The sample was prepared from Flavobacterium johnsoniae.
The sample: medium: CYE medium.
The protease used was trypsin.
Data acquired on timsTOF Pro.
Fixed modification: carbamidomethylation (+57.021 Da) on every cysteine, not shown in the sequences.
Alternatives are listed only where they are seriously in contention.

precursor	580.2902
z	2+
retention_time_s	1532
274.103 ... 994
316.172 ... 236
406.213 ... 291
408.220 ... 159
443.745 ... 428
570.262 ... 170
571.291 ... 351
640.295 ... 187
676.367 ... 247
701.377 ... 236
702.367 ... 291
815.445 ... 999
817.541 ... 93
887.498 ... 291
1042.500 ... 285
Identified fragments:
* 406.213 = y3 +MQK
* 815.445 = y7
* 408.220 = y7^2+
* 443.745 = y8^2+ +A
* 274.103 = b3 +TGD
* 570.262 = b6 +APQ
* 701.377 = y6-NH3
* 571.291 = precursor-H2O^2+
* 316.172 = internal IAM
Candidate: TGDAPQIAMQK
Match confidence: good
Modifications: none
Error: -3.8 ppm
From protein: Divalent anion:Na+ symporter, DASS family (SAMN05444388_10385, A0A1M5KI10)